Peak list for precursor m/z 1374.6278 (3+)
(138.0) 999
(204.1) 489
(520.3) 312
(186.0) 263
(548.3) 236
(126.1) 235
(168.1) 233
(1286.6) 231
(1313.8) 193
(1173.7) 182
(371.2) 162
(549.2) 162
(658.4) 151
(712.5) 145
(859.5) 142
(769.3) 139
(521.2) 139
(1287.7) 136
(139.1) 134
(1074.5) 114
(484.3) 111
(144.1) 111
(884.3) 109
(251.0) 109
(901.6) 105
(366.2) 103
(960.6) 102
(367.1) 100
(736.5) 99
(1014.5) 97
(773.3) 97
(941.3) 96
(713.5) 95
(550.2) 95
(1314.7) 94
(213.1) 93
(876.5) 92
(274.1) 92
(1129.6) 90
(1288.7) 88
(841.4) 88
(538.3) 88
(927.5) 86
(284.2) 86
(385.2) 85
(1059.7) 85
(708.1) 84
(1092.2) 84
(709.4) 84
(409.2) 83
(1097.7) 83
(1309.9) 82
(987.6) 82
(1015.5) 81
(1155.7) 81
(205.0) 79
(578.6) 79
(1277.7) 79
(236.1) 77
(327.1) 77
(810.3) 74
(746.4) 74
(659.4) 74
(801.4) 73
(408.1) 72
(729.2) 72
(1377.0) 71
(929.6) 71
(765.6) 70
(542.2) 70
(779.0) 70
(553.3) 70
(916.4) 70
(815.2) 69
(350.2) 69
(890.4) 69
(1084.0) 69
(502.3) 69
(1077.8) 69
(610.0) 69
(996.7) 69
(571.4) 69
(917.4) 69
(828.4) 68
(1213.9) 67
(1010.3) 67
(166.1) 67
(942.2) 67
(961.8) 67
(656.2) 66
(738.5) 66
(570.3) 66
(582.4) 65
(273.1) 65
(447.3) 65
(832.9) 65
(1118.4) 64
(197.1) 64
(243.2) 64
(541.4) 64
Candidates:
1. [Gln->pyro-Glu]-QSPDHPTLGASVLHITENGPTEVDYS[Phospho]PSDIQDSSLSHK, 40%
2. [Gln->pyro-Glu]-QSPDHPTLGASVLHIT[Phospho]ENGPTEVDYSPSDIQDSSLSHK, 35%
3. [Gln->pyro-Glu]-QSPDHPTLGASVLHITENGPTEVDY[Phospho]SPSDIQDSSLSHK, 15%
4. [Gln->pyro-Glu]-QSPDHPTLGASVLHITENGPT[Phospho]EVDYSPSDIQDSSLSHK, 5%
These differ only in where the modification sits.
Taxon: Mus musculus | Observed mass: 4120.862 Da
Peak labels for the first candidate:
m/z 284.2: y2
m/z 371.2: y3
m/z 484.3: y4
m/z 571.4: y5
m/z 658.4: y6
m/z 901.6: y8
m/z 1014.5: y9
m/z 1129.6: y10
m/z 1313.8: y12
m/z 929.6: y16^2
m/z 548.3: b5
m/z 746.4: b7
m/z 859.5: b8
m/z 916.4: b9
m/z 987.6: b10
m/z 1074.5: b11
m/z 1173.7: b12
m/z 1286.6: b13
m/z 712.5: b14^2
m/z 884.3: b17^2
m/z 941.3: b18^2
m/z 996.7: y9-H2O
m/z 841.4: b8-H2O
m/z 960.6: b19-H2O^2
m/z 1059.7: b21-H2O^2
m/z 520.3: a5
m/z 1155.7: b12-H2O or b32^3
m/z 659.4: y6 13C
m/z 1287.7: b13 13C
m/z 1314.7: y12 13C

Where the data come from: Species sampled: Mus musculus. Mass spectrometer used: Orbitrap Fusion Lumos. Fragment m/z values are accurate only to about 0.5.